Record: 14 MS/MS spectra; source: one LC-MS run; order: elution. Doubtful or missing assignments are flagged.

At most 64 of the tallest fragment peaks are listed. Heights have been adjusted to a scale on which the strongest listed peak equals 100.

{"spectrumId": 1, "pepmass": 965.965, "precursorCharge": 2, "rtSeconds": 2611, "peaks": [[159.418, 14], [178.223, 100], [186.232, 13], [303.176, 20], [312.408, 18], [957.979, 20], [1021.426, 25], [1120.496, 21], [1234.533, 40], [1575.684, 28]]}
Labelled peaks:
303.176 y(2)
1021.426 y(9)
1120.496 y(10)
1234.533 y(11)
1575.684 y(14)
Peptide call: K[GG]INNLNVEENSSGDQR - fairly high
Chemical formula: C76H127N27O32
Share of listed intensity explained: 45%
Cleavages seen: 5 of 15
Stretches of unproven order: K1-I2, N3-L5, E8-D14, Q15-R16

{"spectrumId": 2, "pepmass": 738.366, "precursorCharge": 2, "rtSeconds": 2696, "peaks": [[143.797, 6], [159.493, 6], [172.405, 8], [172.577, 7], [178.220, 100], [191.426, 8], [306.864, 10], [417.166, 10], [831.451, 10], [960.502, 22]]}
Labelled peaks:
831.451 y(6)
960.502 y(7)
417.166 b(4)
Peptide call: SAEEVEEIK[GG]AEK - medium; SAEEVEEIKAEK[GG] - very low

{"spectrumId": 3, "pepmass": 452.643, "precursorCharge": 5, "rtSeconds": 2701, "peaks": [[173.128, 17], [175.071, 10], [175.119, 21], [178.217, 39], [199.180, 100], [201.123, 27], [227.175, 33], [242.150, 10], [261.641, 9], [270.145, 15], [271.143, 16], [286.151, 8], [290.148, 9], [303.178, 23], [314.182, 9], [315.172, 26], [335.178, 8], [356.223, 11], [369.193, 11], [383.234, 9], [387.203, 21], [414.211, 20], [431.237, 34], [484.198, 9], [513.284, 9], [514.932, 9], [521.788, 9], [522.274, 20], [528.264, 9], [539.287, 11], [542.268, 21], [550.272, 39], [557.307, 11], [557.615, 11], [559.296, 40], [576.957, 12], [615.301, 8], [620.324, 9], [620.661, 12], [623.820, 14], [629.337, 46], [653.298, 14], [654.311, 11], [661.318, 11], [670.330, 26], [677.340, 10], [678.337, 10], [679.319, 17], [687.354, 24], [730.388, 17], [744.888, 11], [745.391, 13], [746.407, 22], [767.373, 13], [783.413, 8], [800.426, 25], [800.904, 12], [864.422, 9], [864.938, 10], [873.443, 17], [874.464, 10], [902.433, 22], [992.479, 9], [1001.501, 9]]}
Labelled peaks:
746.407 y(7)
559.296 y(10)^2+
623.820 y(11)^2+
744.888 y(12)^2+
873.443 y(14)^2+
620.324 y(15)^3+
678.337 y(17)^3+
227.175 b(2)
615.301 y(11)-NH3^2+
383.234 b(4)-H2O
199.180 a(2)
620.661 y(15)^3+ 13C
745.391 y(12)^2+ 13C
Peptide call: IISSIEQK[GG]EENKGGEDKLK - fairly high
Chemical formula: C95H163N27O36
Share of listed intensity explained: 27%
Cleavages seen: 7 of 18
Stretches of unproven order: E6-Q7, E10-K12, G13-K19

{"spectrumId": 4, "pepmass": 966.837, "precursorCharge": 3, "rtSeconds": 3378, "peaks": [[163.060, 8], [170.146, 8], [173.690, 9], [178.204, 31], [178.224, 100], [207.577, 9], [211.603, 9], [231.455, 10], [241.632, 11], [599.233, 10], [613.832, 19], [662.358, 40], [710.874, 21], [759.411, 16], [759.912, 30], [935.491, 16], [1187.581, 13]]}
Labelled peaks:
935.491 y(11)
613.832 y(14)^2+
662.358 y(15)^2+
710.874 y(16)^2+
759.411 y(17)^2+
1187.581 b(9)
Peptide call: LTQSK[GG]QQQMPPPPPPPPPPPPAGGTGGK - low

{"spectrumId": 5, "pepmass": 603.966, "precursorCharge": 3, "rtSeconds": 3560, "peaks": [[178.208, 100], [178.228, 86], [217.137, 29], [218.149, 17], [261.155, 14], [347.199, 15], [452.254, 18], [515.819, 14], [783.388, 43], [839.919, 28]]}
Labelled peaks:
218.149 y(2)
347.199 y(3)
783.388 y(11)^2+
839.919 y(12)^2+
217.137 a(2)
Peptide call: MLK[GG]EWEKFQEEAK - low; MLKEWEK[GG]FQEEAK - very low

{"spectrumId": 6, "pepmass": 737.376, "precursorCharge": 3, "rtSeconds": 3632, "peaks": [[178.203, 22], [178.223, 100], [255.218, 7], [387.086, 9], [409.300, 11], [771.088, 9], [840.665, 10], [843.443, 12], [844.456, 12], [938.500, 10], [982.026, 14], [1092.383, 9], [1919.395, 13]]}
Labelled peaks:
843.443 y(7)
938.500 y(15)^2+
982.026 y(16)^2+
Peptide call: C[Carbamidomethyl]SSILLHGK[GG]EQPLDEELK - low

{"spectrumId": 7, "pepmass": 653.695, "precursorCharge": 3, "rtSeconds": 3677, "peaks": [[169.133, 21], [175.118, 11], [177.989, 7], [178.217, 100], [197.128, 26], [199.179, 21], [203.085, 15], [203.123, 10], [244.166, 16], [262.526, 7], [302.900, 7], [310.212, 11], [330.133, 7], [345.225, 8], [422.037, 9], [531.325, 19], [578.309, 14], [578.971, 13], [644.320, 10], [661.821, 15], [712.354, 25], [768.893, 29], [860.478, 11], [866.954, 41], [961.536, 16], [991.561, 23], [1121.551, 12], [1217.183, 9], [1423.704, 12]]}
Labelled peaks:
175.118 y(1)
345.225 y(3)
531.325 y(5)
860.478 y(7)
961.536 y(8)
1121.551 y(9)
661.821 y(11)^2+
1423.704 y(12)
712.354 y(12)^2+
768.893 y(13)^2+
866.954 y(15)^2+
578.309 y(15)^3+
199.179 a(2)
169.133 PV-CO internal
197.128 PV internal
310.212 IPV internal
Peptide call: LIPVITSNC[Carbamidomethyl]TSK[GG]SVAVR - high
Chemical formula: C83H147N25O27S
Share of listed intensity explained: 56%
Cleavages seen: 10 of 16
Stretches of unproven order: P3-V4, S7-N8, S11-K12, S13-V14, A15-V16

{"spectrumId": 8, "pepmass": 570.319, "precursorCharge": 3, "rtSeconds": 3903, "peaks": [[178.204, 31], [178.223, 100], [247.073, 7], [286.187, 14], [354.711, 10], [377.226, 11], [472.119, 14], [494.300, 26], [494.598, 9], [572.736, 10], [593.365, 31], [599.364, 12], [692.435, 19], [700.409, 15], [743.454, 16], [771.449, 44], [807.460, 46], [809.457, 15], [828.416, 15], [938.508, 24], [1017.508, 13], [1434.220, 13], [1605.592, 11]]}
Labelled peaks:
494.300 y(4)
593.365 y(5)
692.435 y(6)
807.460 y(7)
938.508 y(8)
599.364 b(4)
700.409 b(5)
771.449 b(6)
1017.508 b(8)
377.226 b(6)-H2O^2+
743.454 a(6)
247.073 MD internal
Peptide call: RK[GG]TVTAMDVVYALK - high
Chemical formula: C75H129N21O22S
Share of listed intensity explained: 52%
Cleavages seen: 7 of 13
Stretches of unproven order: R1-V4, Y11-K14

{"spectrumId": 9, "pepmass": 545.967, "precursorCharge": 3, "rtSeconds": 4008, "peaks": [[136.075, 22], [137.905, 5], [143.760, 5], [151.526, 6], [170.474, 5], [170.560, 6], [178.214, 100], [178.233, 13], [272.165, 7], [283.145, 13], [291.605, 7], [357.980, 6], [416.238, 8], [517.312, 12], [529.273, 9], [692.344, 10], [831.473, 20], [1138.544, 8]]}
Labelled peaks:
517.312 y(3)
831.473 y(6)
416.238 y(6)^2+
692.344 b(6)
283.145 a(2)
136.075 imm. Y
Peptide call: YFGPNLLNTVK[GG]QK - medium; YFGPNLLNTVKQK[GG] - very low

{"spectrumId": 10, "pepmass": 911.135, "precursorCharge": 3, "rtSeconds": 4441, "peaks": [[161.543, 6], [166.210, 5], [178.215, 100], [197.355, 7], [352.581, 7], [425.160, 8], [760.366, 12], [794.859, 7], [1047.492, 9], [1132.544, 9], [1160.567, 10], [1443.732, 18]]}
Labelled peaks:
760.366 y(6)
1132.544 y(10)
1443.732 y(13)
1047.492 b(9)
1160.567 b(10)
Peptide call: K[GG]GSKGDC[Carbamidomethyl]TVLKPTLMAAVPEIMDR - low; KGSK[GG]GDC[Carbamidomethyl]TVLKPTLMAAVPEIMDR - very low

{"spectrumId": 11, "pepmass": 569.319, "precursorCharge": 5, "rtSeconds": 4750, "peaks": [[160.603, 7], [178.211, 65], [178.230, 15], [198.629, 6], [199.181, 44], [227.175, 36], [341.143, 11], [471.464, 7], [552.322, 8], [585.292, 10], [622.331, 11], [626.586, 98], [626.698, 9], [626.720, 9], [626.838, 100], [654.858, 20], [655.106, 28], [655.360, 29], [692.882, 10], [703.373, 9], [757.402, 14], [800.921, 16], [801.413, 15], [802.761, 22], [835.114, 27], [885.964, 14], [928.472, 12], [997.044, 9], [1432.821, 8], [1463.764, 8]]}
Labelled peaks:
585.292 y(5)
928.472 y(7)
692.882 y(12)^2+
757.402 y(13)^2+
800.921 y(14)^2+
885.964 y(16)^2+
802.761 y(22)^3+
835.114 y(23)^3+
227.175 b(2)
655.360 y(11)-H2O^2+
199.181 a(2)
Peptide call: LLLPGELAKHAVSEGTKAVTK[GG]YTSSK - medium; LLLPGELAKHAVSEGTK[GG]AVTKYTSSK - very low

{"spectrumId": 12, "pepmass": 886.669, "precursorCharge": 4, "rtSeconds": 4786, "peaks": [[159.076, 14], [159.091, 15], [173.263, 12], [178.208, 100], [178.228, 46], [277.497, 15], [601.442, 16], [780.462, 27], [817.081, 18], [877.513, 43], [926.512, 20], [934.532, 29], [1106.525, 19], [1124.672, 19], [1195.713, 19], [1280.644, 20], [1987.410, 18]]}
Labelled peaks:
780.462 y(8)
877.513 y(9)
934.532 y(10)
1280.644 y(12)
159.076 b(2)
159.091 imm. W
Peptide call: SAGTQGDMEK[GG]ADMVDGIKESVC[Carbamidomethyl]WGPPPAASPLK - very low; SAGTQGDMEKADMVDGIK[GG]ESVC[Carbamidomethyl]WGPPPAASPLK - very low

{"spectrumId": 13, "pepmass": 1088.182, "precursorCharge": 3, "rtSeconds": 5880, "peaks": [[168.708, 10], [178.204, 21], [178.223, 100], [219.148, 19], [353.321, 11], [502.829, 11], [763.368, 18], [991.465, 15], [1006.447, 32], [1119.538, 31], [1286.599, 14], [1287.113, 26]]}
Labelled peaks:
763.368 y(6)
1006.447 y(8)
1119.538 y(9)
1286.599 y(20)^2+
991.465 b(8)
219.148 a(2)
Peptide call: FVDTDIWNQYLEYQQSLLNESDGK[GG]SR - low

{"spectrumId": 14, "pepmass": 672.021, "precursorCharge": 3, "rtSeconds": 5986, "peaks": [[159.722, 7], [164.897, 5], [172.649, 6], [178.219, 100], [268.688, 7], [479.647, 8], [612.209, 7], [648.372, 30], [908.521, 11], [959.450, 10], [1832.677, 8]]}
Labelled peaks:
648.372 y(6)
908.521 y(8)
959.450 b(7)
Peptide call: K[GG]C[Carbamidomethyl]DISLQFFLPFSLGK - low

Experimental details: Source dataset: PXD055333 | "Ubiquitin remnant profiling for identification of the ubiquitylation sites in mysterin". The sample was obtained from Homo sapiens. Sample conditions: strain: HEK293T; material: cells; extract: K-ε-GG ubiquitin remnant peptide enrichment. Digestion was done with trypsin. Fragment spectra were generated by HCD and measured on Orbitrap Fusion Lumos.